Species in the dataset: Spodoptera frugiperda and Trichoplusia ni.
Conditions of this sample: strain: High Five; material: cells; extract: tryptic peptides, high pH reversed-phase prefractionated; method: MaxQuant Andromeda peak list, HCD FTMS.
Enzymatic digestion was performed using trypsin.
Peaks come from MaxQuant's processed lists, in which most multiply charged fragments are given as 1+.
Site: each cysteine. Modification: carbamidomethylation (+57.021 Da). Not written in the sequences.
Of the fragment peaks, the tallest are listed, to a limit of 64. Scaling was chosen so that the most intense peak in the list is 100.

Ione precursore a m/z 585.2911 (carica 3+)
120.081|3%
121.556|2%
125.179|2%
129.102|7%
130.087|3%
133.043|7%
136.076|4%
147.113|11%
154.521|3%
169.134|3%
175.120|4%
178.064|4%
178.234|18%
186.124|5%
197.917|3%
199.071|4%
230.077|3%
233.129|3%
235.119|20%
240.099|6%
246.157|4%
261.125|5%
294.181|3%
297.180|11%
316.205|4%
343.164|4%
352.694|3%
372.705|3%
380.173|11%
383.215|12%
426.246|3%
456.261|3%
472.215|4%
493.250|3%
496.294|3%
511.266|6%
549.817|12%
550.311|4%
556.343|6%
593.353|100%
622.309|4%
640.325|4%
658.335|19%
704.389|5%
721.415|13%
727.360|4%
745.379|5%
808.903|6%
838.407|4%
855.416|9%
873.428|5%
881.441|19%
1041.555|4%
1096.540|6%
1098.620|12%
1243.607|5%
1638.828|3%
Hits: {"HPYLFSQCQPIHAR": 0.99}
Calculated mass: 1752.8518 Da | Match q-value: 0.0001 | Observed mass: 1752.851 Da
Fragment assignments: {"y5": 593.353, "b2": 235.119, "b5": 658.335, "y7": 881.441, "y6": 721.415, "y3": 383.215, "y5++": 297.180, "b3-H2O": 380.173, "b7-H2O": 855.416, "Imm-C(cam)": 133.043, "y9": 1096.540, "b4": 511.266, "y13++": 808.903, "b7": 873.428, "int(PY)": 261.125, "y6-NH3": 704.389, "b6": 745.379, "y10": 1243.607, "b5-H2O": 640.325, "Imm-Y": 136.076, "b6-H2O": 727.360, "y1": 175.120, "y2": 246.157, "y10++": 622.309, "y4": 496.294, "b4-H2O": 493.250, "Imm-F": 120.081, "int(PY-CO)": 233.129, "y6-NH3++": 352.694}